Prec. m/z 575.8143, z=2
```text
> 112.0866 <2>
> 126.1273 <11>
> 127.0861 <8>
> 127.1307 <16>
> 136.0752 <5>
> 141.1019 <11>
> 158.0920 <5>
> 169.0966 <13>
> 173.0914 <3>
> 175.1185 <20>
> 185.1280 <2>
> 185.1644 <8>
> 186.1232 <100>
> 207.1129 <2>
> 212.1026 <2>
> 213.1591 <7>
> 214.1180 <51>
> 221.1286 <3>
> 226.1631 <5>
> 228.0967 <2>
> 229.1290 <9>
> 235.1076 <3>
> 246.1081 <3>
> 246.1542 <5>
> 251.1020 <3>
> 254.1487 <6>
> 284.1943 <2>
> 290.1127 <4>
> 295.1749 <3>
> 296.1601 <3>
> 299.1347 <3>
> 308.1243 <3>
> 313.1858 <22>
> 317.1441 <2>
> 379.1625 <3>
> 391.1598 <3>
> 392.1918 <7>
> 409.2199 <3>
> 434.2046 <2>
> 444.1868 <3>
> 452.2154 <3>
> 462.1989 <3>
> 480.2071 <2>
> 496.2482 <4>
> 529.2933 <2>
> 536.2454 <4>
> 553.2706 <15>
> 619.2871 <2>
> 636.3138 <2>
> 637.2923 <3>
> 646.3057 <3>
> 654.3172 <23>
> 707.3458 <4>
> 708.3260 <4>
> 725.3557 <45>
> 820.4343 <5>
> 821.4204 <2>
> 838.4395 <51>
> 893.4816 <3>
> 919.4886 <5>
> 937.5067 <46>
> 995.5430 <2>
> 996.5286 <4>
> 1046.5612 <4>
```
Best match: NVVLATGSYAR (prob. 99%)
Mods: none
Chemical formula: C50H83N15O16
Monoisotopic mass: 1149.6142 Da
Precursor error: -0.2 ppm
Share of listed intensity explained: 81%
Bond coverage: 9 of 10
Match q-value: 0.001
Measured neutral mass: 1149.614 Da
Order not shown by the fragments: N1-V2
Fragment annotation: 112.09 imm(R-NH3), 136.08 imm(Y), 158.09 y1-NH3, 173.09 internal-AT, 175.12 y1, 185.13 internal-LA, 185.16 internal-VL-CO, 186.12 a2, 207.11 internal-YA-CO, 213.16 internal-VL, 214.12 b2, 228.10 internal-TGS-H2O, 229.13 y2-NH3, 235.11 internal-YA, 246.11 internal-TGS, 246.15 y2, 251.10 internal-SY, 284.19 internal-VLA, 290.11 internal-GSY-H2O, 295.17 b3-H2O, 296.16 b3-NH3, 308.12 internal-GSY, 313.19 b3, 317.14 internal-ATGS, 379.16 internal-GSYA, 392.19 y3-NH3, 409.22 y3, 496.25 y4, 536.25 y5-NH3, 553.27 y5, 636.31 y6-H2O, 637.29 y6-NH3, 654.32 y6, 707.35 y7-H2O, 708.33 y7-NH3, 725.36 y7, 820.43 y8-H2O, 838.44 y8, 919.49 y9-H2O, 937.51 y9

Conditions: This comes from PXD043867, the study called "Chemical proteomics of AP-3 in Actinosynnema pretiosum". Organism of origin: Actinosynnema pretiosum. Sample details: strain: ATCC 31280; material: mycelium cell lysate; genotype: wild type; extract: photoaffinity probe pull-down, streptavidin enrichment; tmt mix: dead-YNE control probe (126) and QG-YNE AP-3 probe (127). For digestion, trypsin was used. The spectra come from Orbitrap Fusion Lumos, and fragmentation was by HCD.